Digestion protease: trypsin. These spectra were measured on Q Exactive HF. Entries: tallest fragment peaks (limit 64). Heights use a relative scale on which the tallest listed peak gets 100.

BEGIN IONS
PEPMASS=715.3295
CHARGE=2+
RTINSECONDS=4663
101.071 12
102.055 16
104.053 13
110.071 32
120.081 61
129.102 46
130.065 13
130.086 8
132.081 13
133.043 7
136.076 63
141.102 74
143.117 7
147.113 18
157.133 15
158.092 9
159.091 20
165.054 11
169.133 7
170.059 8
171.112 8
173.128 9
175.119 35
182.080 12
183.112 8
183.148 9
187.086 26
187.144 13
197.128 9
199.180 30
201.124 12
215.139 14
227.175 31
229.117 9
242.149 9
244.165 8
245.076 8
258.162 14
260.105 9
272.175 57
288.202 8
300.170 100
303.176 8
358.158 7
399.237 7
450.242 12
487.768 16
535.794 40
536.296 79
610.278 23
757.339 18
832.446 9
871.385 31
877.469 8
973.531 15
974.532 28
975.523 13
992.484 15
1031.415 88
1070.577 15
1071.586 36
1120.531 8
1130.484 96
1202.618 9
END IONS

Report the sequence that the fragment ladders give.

The neutral mass is 1428.644 Da for the 2+ precursor at m/z 715.3295.

Stepping through the y ions from the C-terminus, beginning from water plus a proton (19.018):
y1 175.119: +156.101 = R
y2 303.176: +128.057 = Q
y3 450.242: +147.066 = F
y4 610.278: +160.036 = C(+57.02)
y5 757.339: +147.061 = F
y6 871.385: +114.046 = N
y7 1031.415: +160.030 = C(+57.02)
y8 1130.484: +99.069 = V
Delta (MH+ - last y): 299.17 = a gap, perhaps L/I + W

Stepping through the b ions from the N-terminus, beginning from a proton (1.007):
b2 300.170: +299.163 = a gap, perhaps L/I + W
b3 399.237: +99.067 = V

Partial sequence: [299.163 Da]VC[Carbamidomethyl]NFC[Carbamidomethyl]FQR.

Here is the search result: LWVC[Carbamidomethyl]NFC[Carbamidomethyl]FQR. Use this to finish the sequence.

299.163: LW, 299.163 by calculation
Whole peptide: calculated 1428.643 Da, measured 1428.644.

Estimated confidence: 99%
Labelled peaks:
175.119 y1
303.176 y2
450.242 y3
610.278 y4
757.339 y5
871.385 y6
1031.415 y7
1130.484 y8
300.170 b2
399.237 b3
158.092 y1-NH3
272.175 a2
101.071 imm Q
120.081 imm F
133.043 imm C(cam)
159.091 imm W